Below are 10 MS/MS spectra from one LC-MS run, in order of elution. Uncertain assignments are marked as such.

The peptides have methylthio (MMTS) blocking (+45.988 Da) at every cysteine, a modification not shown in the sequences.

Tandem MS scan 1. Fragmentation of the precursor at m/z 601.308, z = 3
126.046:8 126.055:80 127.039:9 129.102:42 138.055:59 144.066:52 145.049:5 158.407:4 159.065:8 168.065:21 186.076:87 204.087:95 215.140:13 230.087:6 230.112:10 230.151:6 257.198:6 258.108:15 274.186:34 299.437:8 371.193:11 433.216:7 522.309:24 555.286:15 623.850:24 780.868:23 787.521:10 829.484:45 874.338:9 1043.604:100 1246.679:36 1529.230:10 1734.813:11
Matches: no peptide assigned

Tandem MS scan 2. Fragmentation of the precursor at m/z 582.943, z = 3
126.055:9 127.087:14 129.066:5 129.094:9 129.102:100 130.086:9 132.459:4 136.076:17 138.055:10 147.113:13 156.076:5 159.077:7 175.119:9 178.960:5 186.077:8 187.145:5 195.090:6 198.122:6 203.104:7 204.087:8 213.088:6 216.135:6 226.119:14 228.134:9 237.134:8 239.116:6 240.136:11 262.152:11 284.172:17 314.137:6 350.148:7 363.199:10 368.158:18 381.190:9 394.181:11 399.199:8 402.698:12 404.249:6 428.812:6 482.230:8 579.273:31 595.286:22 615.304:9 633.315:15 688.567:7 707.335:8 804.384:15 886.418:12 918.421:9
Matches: unassigned

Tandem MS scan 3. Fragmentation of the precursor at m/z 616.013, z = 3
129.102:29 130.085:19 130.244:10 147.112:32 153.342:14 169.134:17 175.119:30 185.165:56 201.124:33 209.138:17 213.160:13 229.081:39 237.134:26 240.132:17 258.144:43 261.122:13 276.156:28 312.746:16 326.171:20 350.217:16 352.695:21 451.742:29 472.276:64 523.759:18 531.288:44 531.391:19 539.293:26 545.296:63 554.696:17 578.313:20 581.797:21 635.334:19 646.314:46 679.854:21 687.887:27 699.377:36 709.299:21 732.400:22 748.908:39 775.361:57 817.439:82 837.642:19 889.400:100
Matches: no confident match

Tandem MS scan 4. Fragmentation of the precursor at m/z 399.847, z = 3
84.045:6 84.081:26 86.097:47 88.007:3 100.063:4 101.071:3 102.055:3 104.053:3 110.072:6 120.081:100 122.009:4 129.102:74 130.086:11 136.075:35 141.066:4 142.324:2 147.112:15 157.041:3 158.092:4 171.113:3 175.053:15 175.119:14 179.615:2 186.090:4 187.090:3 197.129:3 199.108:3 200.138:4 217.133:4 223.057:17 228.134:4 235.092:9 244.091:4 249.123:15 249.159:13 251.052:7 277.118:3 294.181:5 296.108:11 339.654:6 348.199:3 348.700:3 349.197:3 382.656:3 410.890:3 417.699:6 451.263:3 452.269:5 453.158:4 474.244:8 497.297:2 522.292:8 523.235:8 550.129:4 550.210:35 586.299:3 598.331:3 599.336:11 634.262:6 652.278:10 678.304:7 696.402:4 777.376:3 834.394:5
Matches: unknown

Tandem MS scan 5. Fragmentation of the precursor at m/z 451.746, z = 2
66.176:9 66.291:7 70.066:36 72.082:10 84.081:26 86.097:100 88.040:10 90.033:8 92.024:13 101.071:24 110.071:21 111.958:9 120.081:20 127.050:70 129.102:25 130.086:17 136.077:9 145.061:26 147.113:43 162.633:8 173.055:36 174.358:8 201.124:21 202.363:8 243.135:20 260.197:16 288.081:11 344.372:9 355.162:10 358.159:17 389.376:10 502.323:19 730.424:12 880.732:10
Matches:
1) DGIIDELK (confidence 35%)
Assignments:
y1 147.113
y2 260.197
y6 730.424
b2 173.055
y1-H2O 129.102
y1-NH3 130.086
a1 88.040
a2 145.061
int(IDE) 358.159
imm K-NH3 84.081
imm L/I 86.097

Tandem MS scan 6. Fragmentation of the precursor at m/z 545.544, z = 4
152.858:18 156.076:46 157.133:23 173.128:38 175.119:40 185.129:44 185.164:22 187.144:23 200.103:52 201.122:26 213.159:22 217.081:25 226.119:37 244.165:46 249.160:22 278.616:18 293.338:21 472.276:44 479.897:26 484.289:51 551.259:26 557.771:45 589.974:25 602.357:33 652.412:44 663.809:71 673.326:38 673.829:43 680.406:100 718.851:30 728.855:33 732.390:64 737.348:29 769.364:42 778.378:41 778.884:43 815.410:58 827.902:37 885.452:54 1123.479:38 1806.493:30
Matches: unknown

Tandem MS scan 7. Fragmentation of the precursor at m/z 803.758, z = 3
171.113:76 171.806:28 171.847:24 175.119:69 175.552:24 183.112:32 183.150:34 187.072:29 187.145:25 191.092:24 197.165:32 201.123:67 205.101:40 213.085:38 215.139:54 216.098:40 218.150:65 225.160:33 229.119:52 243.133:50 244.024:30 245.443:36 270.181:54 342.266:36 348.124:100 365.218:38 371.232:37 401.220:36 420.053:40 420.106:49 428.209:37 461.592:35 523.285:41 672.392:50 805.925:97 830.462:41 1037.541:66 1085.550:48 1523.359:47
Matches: not identified

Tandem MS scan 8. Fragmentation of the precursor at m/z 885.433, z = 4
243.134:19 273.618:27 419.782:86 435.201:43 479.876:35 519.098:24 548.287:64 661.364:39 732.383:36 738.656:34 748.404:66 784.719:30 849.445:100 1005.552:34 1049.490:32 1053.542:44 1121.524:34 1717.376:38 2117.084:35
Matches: no confident match

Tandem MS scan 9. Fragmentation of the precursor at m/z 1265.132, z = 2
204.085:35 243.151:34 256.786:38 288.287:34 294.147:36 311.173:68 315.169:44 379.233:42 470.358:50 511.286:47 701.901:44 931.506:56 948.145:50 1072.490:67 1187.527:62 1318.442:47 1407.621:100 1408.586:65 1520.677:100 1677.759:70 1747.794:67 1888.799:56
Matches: none found

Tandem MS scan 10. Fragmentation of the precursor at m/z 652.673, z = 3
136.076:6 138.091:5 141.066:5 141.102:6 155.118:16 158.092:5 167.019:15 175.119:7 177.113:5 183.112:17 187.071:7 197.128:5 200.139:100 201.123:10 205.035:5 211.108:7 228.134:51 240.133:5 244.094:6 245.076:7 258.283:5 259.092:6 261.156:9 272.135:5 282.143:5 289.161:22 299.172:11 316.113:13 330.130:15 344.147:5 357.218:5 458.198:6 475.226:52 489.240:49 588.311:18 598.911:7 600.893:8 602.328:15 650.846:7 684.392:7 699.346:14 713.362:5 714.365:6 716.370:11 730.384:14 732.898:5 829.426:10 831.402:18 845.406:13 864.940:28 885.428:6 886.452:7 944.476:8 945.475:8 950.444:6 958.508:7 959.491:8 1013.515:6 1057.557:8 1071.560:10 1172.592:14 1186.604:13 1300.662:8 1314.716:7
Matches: no confident match

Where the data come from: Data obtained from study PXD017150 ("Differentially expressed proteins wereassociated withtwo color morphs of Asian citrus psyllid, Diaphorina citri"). Sample organism: Diaphorina citri. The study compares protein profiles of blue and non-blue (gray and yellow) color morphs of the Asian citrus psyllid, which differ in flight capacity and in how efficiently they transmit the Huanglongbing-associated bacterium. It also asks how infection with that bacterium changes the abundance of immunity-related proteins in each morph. enzyme=trypsin. Acquired on Q Exactive.